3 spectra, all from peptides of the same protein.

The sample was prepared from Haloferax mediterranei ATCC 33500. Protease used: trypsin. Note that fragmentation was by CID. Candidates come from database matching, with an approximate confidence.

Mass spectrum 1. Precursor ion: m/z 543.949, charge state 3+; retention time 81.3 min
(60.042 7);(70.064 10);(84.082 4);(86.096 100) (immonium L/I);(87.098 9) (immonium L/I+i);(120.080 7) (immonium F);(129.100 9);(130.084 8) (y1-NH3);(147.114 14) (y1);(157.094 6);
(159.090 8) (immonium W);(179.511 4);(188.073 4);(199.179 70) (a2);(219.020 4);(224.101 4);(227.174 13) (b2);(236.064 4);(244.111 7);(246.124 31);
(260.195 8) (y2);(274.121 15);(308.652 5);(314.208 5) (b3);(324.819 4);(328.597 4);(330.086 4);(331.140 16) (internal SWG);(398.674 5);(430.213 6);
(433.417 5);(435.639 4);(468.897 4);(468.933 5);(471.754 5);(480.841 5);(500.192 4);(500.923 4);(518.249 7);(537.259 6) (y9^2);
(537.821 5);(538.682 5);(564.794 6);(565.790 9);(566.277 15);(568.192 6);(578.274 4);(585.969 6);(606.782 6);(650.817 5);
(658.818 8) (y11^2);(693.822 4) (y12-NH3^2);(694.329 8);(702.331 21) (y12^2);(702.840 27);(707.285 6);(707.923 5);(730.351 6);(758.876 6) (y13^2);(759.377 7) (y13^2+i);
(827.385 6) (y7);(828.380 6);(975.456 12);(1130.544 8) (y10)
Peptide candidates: {"LLSWGVFDAHDEIK": "firm, 99%"}

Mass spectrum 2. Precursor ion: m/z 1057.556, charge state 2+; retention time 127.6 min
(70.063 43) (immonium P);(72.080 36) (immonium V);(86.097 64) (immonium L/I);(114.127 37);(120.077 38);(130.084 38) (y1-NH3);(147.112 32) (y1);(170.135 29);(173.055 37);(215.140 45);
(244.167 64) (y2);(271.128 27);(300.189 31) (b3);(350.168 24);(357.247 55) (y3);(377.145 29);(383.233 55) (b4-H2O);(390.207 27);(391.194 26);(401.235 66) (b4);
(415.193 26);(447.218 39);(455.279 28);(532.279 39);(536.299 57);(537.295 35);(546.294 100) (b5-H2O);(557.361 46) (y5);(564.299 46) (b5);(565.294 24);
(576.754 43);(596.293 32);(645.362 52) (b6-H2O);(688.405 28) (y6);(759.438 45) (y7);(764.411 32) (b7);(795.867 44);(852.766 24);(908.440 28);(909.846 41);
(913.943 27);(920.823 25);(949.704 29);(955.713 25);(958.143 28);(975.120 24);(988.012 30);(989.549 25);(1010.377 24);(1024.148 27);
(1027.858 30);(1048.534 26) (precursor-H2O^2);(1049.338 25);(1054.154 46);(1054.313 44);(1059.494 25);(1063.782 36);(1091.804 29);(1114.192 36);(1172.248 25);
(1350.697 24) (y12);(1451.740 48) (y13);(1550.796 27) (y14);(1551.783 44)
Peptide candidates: {"VSLTYVTSDLFEAMTVLPK": "firm, 99%"}

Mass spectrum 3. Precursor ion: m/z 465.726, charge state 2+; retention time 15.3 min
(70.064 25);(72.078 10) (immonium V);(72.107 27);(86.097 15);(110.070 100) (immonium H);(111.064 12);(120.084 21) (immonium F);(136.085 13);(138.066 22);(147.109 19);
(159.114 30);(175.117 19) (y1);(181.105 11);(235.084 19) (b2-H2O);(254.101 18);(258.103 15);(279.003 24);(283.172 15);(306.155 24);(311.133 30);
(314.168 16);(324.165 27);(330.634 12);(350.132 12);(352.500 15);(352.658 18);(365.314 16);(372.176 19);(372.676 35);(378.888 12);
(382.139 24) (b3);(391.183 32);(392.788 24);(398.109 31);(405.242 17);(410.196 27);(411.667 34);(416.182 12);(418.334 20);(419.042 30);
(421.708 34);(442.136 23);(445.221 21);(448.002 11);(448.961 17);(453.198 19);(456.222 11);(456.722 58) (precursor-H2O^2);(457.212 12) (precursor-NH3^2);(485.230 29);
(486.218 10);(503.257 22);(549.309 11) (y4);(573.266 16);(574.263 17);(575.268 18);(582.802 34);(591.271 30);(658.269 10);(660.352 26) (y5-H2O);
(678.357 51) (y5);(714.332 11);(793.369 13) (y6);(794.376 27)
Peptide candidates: {"HDEQFVR": "good, 95%"}

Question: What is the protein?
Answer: SAM-dependent methyltransferase (HFX_1144, I3R3Q0).

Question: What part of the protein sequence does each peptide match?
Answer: HDEQFVR (4-10), LLSWGVFDAHDEIK (63-76), VSLTYVTSDLFEAMTVLPK (121-139).

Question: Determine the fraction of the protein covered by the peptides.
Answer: The sequence coverage is 40 of 301 residues, equal to 13%.